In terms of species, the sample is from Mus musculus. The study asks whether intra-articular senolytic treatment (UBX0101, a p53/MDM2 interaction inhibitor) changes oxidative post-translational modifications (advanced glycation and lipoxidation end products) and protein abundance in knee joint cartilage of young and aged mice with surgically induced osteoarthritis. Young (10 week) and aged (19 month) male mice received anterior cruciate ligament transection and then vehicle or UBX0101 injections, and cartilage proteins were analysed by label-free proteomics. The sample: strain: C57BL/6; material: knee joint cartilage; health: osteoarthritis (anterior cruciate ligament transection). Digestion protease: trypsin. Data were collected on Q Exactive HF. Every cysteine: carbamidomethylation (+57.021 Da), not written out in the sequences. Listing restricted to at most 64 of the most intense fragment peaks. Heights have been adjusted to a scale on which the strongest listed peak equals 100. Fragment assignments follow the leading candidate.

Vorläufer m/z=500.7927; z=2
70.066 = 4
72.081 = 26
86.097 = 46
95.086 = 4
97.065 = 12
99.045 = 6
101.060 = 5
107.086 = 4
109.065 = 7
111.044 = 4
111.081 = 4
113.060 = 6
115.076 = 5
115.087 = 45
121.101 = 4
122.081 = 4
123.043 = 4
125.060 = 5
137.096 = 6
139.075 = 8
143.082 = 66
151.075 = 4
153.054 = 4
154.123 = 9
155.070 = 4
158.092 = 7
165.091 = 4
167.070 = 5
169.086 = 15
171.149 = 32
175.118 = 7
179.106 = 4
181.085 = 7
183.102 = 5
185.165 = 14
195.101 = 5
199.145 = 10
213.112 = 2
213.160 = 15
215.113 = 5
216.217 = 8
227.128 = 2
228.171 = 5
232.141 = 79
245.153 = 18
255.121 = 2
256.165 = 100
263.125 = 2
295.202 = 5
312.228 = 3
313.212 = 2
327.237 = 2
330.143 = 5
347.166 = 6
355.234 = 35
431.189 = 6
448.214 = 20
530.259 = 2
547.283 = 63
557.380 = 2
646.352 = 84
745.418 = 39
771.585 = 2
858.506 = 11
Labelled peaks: 175.118 = y1; 232.141 = y2; 347.166 = y3; 448.214 = y4; 547.283 = y5; 646.352 = y6; 745.418 = y7; 858.506 = y8; 143.082 = b1; 256.165 = b2; 355.234 = b3; 158.092 = y1-NH3; 215.113 = y2-NH3; 330.143 = y3-NH3; 431.189 = y4-NH3; 530.259 = y5-NH3; 115.087 = a1; 228.171 = a2; 327.237 = a3; 171.149 = int(VV-CO); 185.165 = int(LV-CO); 199.145 = int(VV); 213.160 = int(LV); 312.228 = int(LVV); 72.081 = imm V; 86.097 = imm L/I
ID: (+43.01)-VLVVVTDGR
P(correct): 90%
Other possibilities: none close
Formula: C43H77N13O14; Theoretical neutral mass: 999.5713 Da; Mass error: -0.4 ppm; Share of listed intensity explained: 78%; Backbone bonds with an ion: 8 of 8; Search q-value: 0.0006; From protein: Collagen alpha-1(XII) chain (Col12a1, Q60847); Residues: 2430-2438; Order not fixed by the main ion series: none